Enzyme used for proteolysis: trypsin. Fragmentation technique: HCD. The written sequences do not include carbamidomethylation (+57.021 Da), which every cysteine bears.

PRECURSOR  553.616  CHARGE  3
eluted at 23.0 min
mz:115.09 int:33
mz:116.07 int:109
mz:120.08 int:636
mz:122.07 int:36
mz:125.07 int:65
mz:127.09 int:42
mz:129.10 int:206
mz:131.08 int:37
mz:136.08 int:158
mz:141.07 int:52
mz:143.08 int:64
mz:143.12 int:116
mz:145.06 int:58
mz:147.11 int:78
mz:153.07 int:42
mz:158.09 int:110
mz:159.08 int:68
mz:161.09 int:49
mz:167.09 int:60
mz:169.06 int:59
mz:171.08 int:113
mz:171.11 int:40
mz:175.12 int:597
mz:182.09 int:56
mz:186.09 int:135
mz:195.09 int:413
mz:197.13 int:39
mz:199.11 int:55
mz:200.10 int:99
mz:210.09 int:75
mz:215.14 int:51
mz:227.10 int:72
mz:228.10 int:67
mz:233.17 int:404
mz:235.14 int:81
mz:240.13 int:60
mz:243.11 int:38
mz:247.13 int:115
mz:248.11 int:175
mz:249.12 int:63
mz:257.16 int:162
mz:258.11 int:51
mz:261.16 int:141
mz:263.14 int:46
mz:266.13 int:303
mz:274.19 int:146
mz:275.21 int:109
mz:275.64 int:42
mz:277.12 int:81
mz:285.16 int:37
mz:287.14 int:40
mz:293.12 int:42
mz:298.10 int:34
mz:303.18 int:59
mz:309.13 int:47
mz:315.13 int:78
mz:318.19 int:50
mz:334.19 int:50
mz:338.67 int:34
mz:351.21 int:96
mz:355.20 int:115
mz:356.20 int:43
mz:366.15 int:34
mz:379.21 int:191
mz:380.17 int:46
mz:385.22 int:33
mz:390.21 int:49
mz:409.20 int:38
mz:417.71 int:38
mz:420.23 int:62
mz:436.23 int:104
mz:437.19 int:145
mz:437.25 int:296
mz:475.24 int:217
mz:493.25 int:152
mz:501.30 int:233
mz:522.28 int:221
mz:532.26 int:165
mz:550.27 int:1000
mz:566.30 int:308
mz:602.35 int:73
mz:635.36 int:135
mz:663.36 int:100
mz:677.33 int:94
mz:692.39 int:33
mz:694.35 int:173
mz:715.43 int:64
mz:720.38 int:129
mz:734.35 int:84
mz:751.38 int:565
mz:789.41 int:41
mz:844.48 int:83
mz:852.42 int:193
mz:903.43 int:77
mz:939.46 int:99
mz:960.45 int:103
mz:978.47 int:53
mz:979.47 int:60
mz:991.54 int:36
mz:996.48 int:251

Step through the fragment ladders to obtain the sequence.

Charge 3+ and m/z 553.616 put the neutral mass of the precursor at 1657.826 Da.

Reading from the C-terminal end, the y series starts at water plus a proton (19.018):
y1 175.12: +156.10 = R
y2 274.19: +99.07 = V
y3 437.25: +163.06 = Y
y4 566.30: +129.05 = E
y5 694.35: +128.05 = Q
y6 751.38: +57.03 = G
y7 852.42: +101.04 = T
y8 939.46: +87.04 = S
y9 996.48: +57.02 = G
From the last y ion up to MH+: 662.35 = a stretch of undetermined residues

b-ion series, N-terminus onward, starting at 1.007 (a proton):
b2 195.09: +194.08 = possibly G + H (order not shown)
b3 266.13: +71.04 = A
b4 379.21: +113.08 = L/I
b5 436.23: +57.02 = G
b6 493.25: +57.02 = G
b7 550.27: +57.02 = G
b8 663.36: +113.09 = L/I
b9 720.38: +57.02 = G

From these steps alone: <gap 194.08>ALGGGLGSTGQEYVR. Leu and Ile weigh the same, so both are written L.

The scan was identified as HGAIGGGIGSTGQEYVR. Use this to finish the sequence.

- HG: calculated 194.080, observed 194.08
Calculated mass 1657.817 Da; observed 1657.826 Da.

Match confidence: very strong
Assigned peaks: internal TG-CO = 131.08, Imm-Y = 136.08, internal TG-H2O = 141.07, internal IG-CO = 143.12, internal GS = 145.06, y1-NH3 = 158.09, internal TG = 159.08, a2 = 167.09, internal IG = 171.11, y1 = 175.12, internal GQ = 186.09, b2 = 195.09, internal YV-CO = 235.14, b6^2 = 247.13, b3-H2O = 248.11, y2-NH3 = 257.16, internal QE = 258.11, internal YV = 263.14, b3 = 266.13, y2 = 274.19, b7^2 = 275.64, internal IGGG = 285.16, internal TGQ = 287.14, internal EY = 293.12, internal GQE = 315.13, y5-H2O^2 = 338.67, a4 = 351.21, b4 = 379.21, y7-H2O^2 = 417.71, y3-NH3 = 420.23, b5 = 436.23, y3 = 437.25, b6-H2O = 475.24, b6 = 493.25, a7 = 522.28, b7-H2O = 532.26, b7 = 550.27, y4 = 566.30, a8 = 635.36, b8 = 663.36, y5-NH3 = 677.33, y5 = 694.35, b9 = 720.38, y6-NH3 = 734.35, y6 = 751.38, b10-H2O = 789.41, y7 = 852.42, y8 = 939.46, y9-H2O = 978.47, y9-H2O+i = 979.47, y9 = 996.48